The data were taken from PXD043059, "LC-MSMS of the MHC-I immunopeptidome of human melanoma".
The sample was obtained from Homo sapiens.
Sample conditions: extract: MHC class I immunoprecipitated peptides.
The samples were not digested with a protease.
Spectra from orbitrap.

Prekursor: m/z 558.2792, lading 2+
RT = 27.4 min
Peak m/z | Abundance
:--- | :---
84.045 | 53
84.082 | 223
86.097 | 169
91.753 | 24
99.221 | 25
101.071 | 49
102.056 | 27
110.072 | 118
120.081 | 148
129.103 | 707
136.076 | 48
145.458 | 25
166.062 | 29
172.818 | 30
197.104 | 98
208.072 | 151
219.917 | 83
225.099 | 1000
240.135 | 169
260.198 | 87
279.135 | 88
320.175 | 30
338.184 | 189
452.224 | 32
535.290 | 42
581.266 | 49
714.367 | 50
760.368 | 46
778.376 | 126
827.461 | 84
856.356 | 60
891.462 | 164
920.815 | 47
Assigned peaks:
84.045: imm(E-H2O)
84.082: imm(K-NH3)
86.097: imm(L/I)
101.071: imm(Q)
102.056: imm(E)
110.072: imm(H)
197.104: a2
225.099: b2
260.198: y2
320.175: b3-H2O
338.184: b3
452.224: b4
535.290: y4
581.266: b5
760.368: y6-H2O
778.376: y6
827.461: y7-CH4SO
856.356: b7
891.462: y7
Interpretation: SHINEM[Oxidation]QKI
Reliability: firm, 99%
Competing matches: none in contention
Mods: oxidation on M6 | Theoretical neutral mass: 1114.5441 Da | Precursor neutral mass: 1114.544 Da